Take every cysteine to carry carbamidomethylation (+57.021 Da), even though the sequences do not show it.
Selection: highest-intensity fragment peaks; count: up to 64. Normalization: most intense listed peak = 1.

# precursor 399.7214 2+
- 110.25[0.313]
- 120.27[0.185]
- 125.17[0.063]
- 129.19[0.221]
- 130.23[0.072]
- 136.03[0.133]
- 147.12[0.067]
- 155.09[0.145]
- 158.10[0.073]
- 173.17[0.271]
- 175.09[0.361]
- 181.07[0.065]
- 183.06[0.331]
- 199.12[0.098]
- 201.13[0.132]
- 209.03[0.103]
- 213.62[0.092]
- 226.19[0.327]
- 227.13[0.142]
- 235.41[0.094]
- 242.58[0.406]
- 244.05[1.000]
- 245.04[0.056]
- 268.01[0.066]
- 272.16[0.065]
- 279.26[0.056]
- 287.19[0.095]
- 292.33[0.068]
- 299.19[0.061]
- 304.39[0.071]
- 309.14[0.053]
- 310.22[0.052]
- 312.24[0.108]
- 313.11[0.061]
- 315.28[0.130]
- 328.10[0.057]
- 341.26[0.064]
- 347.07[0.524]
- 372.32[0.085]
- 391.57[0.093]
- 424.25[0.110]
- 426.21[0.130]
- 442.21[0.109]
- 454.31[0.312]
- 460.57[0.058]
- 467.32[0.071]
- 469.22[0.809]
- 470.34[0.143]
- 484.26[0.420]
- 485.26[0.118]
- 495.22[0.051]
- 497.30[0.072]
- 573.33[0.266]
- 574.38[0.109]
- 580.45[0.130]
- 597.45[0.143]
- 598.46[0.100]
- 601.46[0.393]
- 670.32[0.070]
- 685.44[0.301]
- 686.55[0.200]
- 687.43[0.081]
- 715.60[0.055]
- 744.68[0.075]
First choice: LSEPGAPK
Confidence in the match: 99%
PTMs: none | Formula: C35H59N9O12 | Monoisotopic mass: 797.4283 Da | Precursor error: -0.1 ppm
Fragment assignments: 129.19 y1-H2O+, 147.12 y1+, 173.17 a2+, 183.06 b2-H2O+, 201.13 b2+, 226.19 y2-H2O+, 235.41 y5++, 244.05 y2+, 312.24 b3-H2O+, 315.28 y3+, 372.32 y4+, 469.22 y5+, 470.34 y5+ isotope, 484.26 b5+, 485.26 b5+ isotope, 685.44 y7+

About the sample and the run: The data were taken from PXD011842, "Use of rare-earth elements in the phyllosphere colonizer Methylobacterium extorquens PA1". Species sampled: Methylorubrum extorquens PA1. Sample conditions: strain: PA1; material: bacterial cells; setting: in planta (Arabidopsis thaliana phyllosphere). Peptides were generated by digestion with trypsin. Recorded with HCD fragmentation (instrument: Orbitrap Fusion). Low-resolution MS/MS; allow 0.5 m/z on fragment masses.